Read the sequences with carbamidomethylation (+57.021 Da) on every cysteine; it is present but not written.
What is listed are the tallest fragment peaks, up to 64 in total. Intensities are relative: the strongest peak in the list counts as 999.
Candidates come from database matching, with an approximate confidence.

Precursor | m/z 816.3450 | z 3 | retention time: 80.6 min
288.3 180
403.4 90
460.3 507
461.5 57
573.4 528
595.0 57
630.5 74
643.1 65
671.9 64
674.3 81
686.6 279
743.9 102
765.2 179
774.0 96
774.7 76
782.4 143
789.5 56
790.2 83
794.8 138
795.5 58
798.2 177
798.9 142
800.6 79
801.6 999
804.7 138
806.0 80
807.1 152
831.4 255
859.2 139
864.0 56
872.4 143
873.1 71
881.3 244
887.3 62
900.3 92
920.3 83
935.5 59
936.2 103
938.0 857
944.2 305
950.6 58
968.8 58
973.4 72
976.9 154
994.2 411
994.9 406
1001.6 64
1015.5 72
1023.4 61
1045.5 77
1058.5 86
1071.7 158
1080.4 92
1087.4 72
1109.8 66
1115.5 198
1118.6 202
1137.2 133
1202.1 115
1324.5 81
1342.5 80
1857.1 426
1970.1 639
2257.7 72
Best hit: DNQSDNGQDDNDNN[Deamidated]VDILGDLR [70%]; alternatively DNQSDNGQDDNDN[Deamidated]NVDILGDLR [15%]; alternatively DNQSDNGQDDN[Deamidated]DNNVDILGDLR [10%]
From protein: Uncharacterized protein (NPIL_72661, A0A8X6MMH5); Location: 550-571; Observed mass: 2446.013 Da
Labelled peaks for the first candidate:
288.3 180 y2
403.4 90 y3
460.3 507 y4
461.5 57 y4 13C
573.4 528 y5
595.0 57 ?
630.5 74 ?
643.1 65 ?
671.9 64 ?
674.3 81 b6
686.6 279 y6
743.9 102 ?
765.2 179 b14-H2O^2+
774.0 96 ?
774.7 76 ?
782.4 143 ?
789.5 56 ?
790.2 83 ?
794.8 138 y14^2+
795.5 58 ?
798.2 177 ?
798.9 142 ?
800.6 79 ?
801.6 999 y7
804.7 138 ?
806.0 80 ?
807.1 152 ?
831.4 255 a8
859.2 139 y15^2+
864.0 56 ?
872.4 143 b16-H2O^2+
873.1 71 ?
881.3 244 b16^2+
887.3 62 y16^2+
900.3 92 ?
920.3 83 ?
935.5 59 y17-H2O^2+
936.2 103 ?
938.0 857 b17^2+
944.2 305 y17^2+
950.6 58 ?
968.8 58 ?
973.4 72 ?
976.9 154 ?
994.2 411 b18^2+
994.9 406 ?
1001.6 64 ?
1015.5 72 y9
1023.4 61 ?
1045.5 77 y19^2+
1058.5 86 ?
1071.7 158 b20-H2O^2+
1080.4 92 b20^2+
1087.4 72 ?
1109.8 66 y20^2+
1115.5 198 ?
1118.6 202 ?
1137.2 133 b21^2+
1202.1 115 ?
1324.5 81 ?
1342.5 80 ?
1857.1 426 ?
1970.1 639 ?
2257.7 72 ?

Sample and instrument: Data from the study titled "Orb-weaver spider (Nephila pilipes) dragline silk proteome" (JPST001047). The material is from Nephila pilipes. Proteomic characterisation of dragline silk from the orb-weaver spider Nephila pilipes. Three silk samples were each analysed in three repeated injections; there are no experimental groups. The digestion used trypsin. Acquired on LTQ Orbitrap. Fragment tolerance: 0.5 m/z.